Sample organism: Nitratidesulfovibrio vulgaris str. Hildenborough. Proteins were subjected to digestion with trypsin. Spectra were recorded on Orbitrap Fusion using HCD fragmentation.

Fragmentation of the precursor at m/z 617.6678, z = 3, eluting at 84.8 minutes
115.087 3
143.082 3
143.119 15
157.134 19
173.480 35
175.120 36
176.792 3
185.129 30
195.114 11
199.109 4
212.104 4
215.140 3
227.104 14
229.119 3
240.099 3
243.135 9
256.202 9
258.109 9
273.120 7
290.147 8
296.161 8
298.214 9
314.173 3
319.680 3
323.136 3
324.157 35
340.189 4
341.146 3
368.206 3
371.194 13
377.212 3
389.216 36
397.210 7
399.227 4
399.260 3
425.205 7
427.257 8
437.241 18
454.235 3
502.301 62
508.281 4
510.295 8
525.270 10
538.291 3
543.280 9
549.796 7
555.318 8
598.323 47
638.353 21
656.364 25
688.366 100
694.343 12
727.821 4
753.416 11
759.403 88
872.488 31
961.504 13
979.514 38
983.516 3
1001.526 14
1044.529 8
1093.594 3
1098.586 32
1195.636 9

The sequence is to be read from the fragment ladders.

Precursor: m/z 617.6678; charge: 3+; neutral mass: 1849.982 Da.

y ladder, starting at 19.018 for water plus a proton, read from the C-terminus:
y1 175.120: +156.102 = R
y2 290.147: +115.027 = D
y3 389.216: +99.069 = V
y4 502.301: +113.085 = L/I
y? 688.366: +186.065 = a gap (could be W, or A + D, or E + G, in either order)
y? 759.403: +71.037 = A
y? 872.488: +113.085 = L/I
y? 1001.526: +129.038 = E
y? 1098.586: +97.060 = P
y? 1195.636: +97.050 = P
Difference between MH+ and the last y ion: 655.35 = a stretch that the mass alone does not identify

b fragments, read from the N-terminus, starting with one proton (1.007):
b2 185.129: +184.122 = a gap (could be A + L/I, in either order)
b3 298.214: +113.085 = L/I
b4 427.257: +129.043 = E
b5 555.318: +128.061 = Q
b6 656.364: +101.046 = T
b7 753.416: +97.052 = P
b9 979.514: +226.098 = a gap (could be E + P, in either order)

Reading, N- to C-terminus: [184.122]LEQTPPELA[186.065]LVDR (unresolved stretches are given as masses). L is written for L/I.

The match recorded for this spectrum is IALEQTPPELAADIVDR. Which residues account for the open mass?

184.122: IA, 184.121 by calculation
186.065: AD, 186.064 by calculation
The peptide's calculated mass is 1849.979 Da.

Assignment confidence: 99%
What each peak is:
m/z 115.087: internal AA-CO
m/z 143.082: internal AA
m/z 157.134: a2
m/z 175.120: y1
m/z 185.129: b2
m/z 195.114: y3(2+)
m/z 199.109: internal TP
m/z 215.140: internal LE-CO
m/z 227.104: internal PE
m/z 229.119: internal DI
m/z 240.099: internal EQ-H2O
m/z 243.135: internal LE
m/z 258.109: internal EQ
m/z 273.120: y2-NH3
m/z 290.147: y2
m/z 296.161: internal TPP
m/z 298.214: b3
m/z 314.173: internal ALE
m/z 324.157: internal PPE
m/z 340.189: internal PEL
m/z 371.194: internal LEQ
m/z 389.216: y3
m/z 399.227: internal ADIV
m/z 399.260: a4
m/z 425.205: internal TPPE
m/z 427.257: b4
m/z 437.241: internal PPEL
m/z 502.301: y4
m/z 508.281: internal PPELA
m/z 538.291: b5-NH3
m/z 549.796: y10(2+)
m/z 555.318: b5
m/z 598.323: y11(2+)
m/z 638.353: b6-H2O
m/z 656.364: b6
m/z 688.366: y6
m/z 753.416: b7
m/z 759.403: y7
m/z 872.488: y8
m/z 961.504: b9-H2O
m/z 979.514: b9
m/z 983.516: y9-H2O
m/z 1001.526: y9
m/z 1098.586: y10
m/z 1195.636: y11